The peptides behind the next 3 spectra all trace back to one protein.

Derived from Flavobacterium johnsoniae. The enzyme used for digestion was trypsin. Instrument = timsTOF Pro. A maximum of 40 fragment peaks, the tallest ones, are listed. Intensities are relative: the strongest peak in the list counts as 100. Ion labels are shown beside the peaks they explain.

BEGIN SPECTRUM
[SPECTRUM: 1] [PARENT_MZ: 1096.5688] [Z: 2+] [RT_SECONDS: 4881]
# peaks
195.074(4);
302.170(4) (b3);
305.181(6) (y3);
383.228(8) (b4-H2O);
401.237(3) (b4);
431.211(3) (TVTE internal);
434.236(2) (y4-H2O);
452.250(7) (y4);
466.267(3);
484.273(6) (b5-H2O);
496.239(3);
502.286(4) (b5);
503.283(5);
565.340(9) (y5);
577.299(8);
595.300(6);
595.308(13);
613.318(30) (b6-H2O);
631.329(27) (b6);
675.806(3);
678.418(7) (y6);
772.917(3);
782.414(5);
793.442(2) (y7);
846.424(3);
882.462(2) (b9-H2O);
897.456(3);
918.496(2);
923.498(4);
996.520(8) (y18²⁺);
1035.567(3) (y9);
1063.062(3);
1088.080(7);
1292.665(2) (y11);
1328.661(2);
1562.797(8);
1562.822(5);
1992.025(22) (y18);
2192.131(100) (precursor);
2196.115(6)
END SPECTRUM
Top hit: TVTVTEPTAQEIEDLIFASK
How sure: 99%

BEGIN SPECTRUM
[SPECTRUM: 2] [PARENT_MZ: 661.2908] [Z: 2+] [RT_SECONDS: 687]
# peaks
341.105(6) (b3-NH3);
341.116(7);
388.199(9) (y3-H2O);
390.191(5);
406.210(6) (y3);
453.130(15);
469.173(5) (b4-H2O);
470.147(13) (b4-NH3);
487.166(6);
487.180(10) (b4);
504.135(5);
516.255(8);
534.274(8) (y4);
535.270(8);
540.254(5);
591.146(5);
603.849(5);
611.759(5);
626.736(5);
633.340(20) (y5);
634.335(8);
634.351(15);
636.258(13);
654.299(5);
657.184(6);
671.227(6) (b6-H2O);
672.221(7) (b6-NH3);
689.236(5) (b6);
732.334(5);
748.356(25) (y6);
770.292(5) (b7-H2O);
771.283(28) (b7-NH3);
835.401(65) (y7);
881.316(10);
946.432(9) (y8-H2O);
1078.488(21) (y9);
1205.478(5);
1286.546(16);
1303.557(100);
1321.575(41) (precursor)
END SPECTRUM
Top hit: QDNESDVQQMK
How sure: 99%

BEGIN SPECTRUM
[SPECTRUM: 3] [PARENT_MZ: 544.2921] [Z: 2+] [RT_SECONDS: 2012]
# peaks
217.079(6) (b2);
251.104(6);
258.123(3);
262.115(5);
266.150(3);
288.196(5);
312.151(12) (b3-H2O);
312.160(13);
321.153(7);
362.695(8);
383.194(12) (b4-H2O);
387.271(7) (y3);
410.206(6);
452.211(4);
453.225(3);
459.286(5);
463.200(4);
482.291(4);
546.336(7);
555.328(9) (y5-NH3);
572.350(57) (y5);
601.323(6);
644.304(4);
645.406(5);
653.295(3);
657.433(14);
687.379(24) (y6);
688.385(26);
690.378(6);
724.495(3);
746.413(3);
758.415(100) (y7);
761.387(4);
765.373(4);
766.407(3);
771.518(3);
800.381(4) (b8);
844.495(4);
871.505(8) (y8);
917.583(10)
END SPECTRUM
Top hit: ESIADGQVLR
How sure: 99%

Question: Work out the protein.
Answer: Bifunctional purine biosynthesis protein PurH (purH, A0A1M5GMY3).

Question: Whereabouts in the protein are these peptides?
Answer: QDNESDVQQMK (92-102), ESIADGQVLR (213-222), TVTVTEPTAQEIEDLIFASK (391-410).

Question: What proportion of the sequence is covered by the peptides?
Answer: The covered part amounts to 41 of 517 residues (8%).